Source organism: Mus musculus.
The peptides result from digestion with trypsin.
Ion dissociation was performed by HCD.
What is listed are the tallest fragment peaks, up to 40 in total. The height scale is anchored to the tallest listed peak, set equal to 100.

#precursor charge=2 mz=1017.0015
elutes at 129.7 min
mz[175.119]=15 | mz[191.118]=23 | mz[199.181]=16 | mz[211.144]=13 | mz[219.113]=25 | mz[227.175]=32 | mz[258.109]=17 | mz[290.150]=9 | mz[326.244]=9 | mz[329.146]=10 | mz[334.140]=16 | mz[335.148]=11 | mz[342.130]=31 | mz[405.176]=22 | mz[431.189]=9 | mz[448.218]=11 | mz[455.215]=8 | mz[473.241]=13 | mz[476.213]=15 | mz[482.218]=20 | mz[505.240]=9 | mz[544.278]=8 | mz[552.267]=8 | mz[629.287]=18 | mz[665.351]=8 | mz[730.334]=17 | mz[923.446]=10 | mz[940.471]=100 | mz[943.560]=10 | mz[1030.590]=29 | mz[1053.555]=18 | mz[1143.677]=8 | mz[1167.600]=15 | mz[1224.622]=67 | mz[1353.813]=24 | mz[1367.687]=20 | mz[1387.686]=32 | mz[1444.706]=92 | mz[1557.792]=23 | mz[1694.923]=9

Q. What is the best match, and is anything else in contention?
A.
1. AFADALGYGNLPLTFFC(+57.02)R	very high, 99%

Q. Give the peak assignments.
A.
175.119: y1
335.148: y2
482.218: y3
629.287: y4
730.334: y5
940.471: y7
1053.555: y8
1167.600: y9
1224.622: y10
1387.686: y11
1444.706: y12
1557.792: y13
219.113: b2
290.150: b3
405.176: b4
476.213: b5
923.446: y7-NH3
191.118: a2
448.218: a5
211.144: int. LP
258.109: int. ADA
334.140: int. FAD

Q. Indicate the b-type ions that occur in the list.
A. b2, b3, b4 and b5.

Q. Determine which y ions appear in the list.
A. y1, y2, y3, y4, y5, y7, y8, y9, y10, y11, y12 and y13.

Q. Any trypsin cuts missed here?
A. No, none.